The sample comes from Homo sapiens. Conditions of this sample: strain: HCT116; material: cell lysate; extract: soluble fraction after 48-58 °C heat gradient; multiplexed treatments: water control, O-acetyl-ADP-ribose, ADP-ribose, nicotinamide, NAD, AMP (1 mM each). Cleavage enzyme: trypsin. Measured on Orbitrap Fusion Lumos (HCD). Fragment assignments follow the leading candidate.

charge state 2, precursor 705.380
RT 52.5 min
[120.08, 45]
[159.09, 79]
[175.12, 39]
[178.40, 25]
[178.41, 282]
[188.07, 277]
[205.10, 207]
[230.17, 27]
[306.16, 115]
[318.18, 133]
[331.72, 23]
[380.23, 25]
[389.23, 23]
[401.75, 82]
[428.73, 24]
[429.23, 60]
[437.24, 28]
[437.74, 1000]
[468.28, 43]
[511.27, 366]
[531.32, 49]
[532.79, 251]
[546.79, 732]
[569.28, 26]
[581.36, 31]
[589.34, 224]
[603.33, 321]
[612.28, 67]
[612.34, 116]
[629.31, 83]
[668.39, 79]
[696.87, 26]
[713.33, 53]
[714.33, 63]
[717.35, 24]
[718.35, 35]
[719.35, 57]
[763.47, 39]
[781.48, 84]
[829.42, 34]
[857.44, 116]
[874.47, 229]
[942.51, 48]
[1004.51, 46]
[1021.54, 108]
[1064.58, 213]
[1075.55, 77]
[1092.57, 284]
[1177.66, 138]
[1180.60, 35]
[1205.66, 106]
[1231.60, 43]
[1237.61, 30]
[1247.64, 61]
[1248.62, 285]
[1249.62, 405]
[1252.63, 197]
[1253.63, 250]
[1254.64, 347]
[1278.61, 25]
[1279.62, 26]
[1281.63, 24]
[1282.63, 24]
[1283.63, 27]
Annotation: y1 at 205.10; y2 at 318.18; b4++ at 380.23; b5 at 874.47; b5++ at 437.74; b6 at 1021.54; b6++ at 511.27; b7 at 1092.57; b7++ at 546.79; b8 at 1205.66; b8++ at 603.33; b2-NH3 at 531.32; b5-NH3 at 857.44; b5-H2O++ at 428.73; b5-NH3++ at 429.23; b6-NH3 at 1004.51; b7-NH3 at 1075.55; a7 at 1064.58; a8 at 1177.66; p-NH3++ at 696.87; imm(F) at 120.08; imm(W) at 159.09
Interpretation: (+304.21)-RSPNDFALW
ID confidence: secure
Modified residues: a TMTpro tag on the N-terminus
Elemental formula: C59[13C]7H97N15[15N]2O17
Monoisotopic mass: 1408.7424 Da
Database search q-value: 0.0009
Protein match: Cysteine--tRNA ligase, cytoplasmic (CARS1, P49589)
Neutral mass: 1408.745 Da
Residues the ladder does not order: R1-N4